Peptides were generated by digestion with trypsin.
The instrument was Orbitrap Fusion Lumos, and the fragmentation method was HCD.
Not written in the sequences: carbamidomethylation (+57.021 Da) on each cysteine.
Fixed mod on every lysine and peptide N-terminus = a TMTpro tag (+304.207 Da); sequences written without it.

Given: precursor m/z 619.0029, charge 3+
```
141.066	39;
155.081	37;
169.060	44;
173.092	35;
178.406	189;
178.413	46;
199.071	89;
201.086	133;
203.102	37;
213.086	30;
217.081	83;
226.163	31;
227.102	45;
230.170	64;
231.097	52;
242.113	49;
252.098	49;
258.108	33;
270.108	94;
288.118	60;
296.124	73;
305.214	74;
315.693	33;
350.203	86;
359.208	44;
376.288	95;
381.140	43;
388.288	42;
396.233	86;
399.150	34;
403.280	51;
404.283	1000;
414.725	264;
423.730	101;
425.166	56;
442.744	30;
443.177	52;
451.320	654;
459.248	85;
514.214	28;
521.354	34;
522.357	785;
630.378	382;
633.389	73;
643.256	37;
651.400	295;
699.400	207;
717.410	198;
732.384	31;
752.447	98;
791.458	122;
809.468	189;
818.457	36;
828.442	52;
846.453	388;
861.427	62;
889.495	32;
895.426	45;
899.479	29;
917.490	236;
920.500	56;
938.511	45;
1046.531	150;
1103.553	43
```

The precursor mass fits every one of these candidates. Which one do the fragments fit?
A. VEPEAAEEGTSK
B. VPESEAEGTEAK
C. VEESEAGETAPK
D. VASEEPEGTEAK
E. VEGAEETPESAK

Choose B, VPESEAEGTEAK.

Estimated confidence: 99%
Fragment assignments:
* 451.320 = y1
* 226.163 = y1 2+
* 522.357 = y2
* 651.400 = y3
* 752.447 = y4
* 809.468 = y5
* 938.511 = y6
* 404.283 = b1
* 630.378 = b3
* 717.410 = b4
* 846.453 = b5
* 917.490 = b6
* 1046.531 = b7
* 1103.553 = b8
* 633.389 = y3-H2O
* 791.458 = y5-H2O
* 396.233 = y5-H2O 2+
* 920.500 = y6-H2O
* 699.400 = b4-H2O
* 828.442 = b5-H2O
* 899.479 = b6-H2O
* 376.288 = a1
* 818.457 = a5
* 889.495 = a6
* 173.092 = internal EA-CO
* 199.071 = internal ES-H2O
* 201.086 = internal EA
* 203.102 = internal TE-CO
* 213.086 = internal TE-H2O
* 217.081 = internal ES
* 227.102 = internal PE
* 231.097 = internal TE
* 258.108 = internal AEG
* 270.108 = internal SEA-H2O
* 288.118 = internal SEA
* 443.177 = internal PESE
* 514.214 = internal PESEA
* 643.256 = internal PESEAE
* 305.214 = cleaved tag